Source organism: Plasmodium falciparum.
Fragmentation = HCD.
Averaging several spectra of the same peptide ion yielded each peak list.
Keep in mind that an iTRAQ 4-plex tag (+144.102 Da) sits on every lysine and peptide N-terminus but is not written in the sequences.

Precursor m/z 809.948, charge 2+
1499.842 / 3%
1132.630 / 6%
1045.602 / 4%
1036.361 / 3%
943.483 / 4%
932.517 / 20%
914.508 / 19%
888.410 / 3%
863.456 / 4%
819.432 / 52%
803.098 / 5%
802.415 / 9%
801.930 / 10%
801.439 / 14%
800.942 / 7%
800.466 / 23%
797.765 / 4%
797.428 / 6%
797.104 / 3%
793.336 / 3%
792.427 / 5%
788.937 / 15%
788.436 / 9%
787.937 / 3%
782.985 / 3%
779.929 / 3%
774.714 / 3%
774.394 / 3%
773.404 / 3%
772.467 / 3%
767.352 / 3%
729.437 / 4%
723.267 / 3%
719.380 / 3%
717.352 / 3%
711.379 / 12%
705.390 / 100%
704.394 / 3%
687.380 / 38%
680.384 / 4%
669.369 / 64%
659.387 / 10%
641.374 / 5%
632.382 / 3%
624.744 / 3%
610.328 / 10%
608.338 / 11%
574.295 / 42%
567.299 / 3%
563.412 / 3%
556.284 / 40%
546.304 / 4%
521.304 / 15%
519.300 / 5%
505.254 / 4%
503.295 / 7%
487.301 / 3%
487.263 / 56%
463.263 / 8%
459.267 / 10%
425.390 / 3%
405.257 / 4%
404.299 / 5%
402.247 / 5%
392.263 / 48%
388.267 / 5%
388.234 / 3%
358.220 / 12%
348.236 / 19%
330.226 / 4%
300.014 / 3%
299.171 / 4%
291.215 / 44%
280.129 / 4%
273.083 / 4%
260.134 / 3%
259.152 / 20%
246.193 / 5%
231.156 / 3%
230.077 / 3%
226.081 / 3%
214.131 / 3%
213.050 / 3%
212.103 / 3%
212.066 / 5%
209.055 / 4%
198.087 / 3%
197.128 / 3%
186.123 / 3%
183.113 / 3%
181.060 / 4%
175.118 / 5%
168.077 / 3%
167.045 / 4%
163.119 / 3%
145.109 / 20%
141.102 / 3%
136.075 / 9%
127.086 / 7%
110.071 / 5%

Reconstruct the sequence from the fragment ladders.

In neutral form, the 2+ precursor at m/z 809.948 has a mass of 1617.881 Da.

y series | from C-terminus | start H2O + H+ (19.018):
y1 291.215: +272.197 = K(+144.10)
y2 392.263: +101.048 = T
y3 521.304: +129.041 = E
y4 608.338: +87.034 = S
y5 705.390: +97.052 = P
y6 819.432: +114.042 = N
y7 932.517: +113.085 = L/I
y8 1045.602: +113.085 = L/I
y9 1132.630: +87.028 = S
Interval from the last y ion to the full peptide (MH+): 486.26 = residues not identified by this step

The b ions, taken from the N-terminus, build up from a proton (1.007):
b1 259.152: +258.145 = N with the terminal +144.10
b2 358.220: +99.068 = V
b3 487.263: +129.043 = E
b4 574.295: +87.032 = S
b5 687.380: +113.085 = L/I
b6 800.466: +113.086 = L/I
b7 914.508: +114.042 = N

Answer: the peptide is NVESLINPSETK, with calculated mass 1617.882 Da. These steps cannot tell L from I.

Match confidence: 0.99
Fragment annotation:
705.390 y5
669.369 b5-H2O
487.263 b3
819.432 y6
392.263 y2
291.215 y1
574.295 b4
556.284 b4-H2O
687.380 b5
800.466 b6
932.517 y7
145.109 intact tag
259.152 b1
914.508 b7
521.304 y3
801.439 precursor-NH3++
358.220 b2
608.338 y4
459.267 a3
801.930 precursor-NH3++ M+1
659.387 a5
800.942 precursor-H2O++
503.295 y3-H2O
1132.630 y9
1045.602 y8
546.304 a4
330.226 a2
212.103 int(NP)
231.156 a1
772.467 a6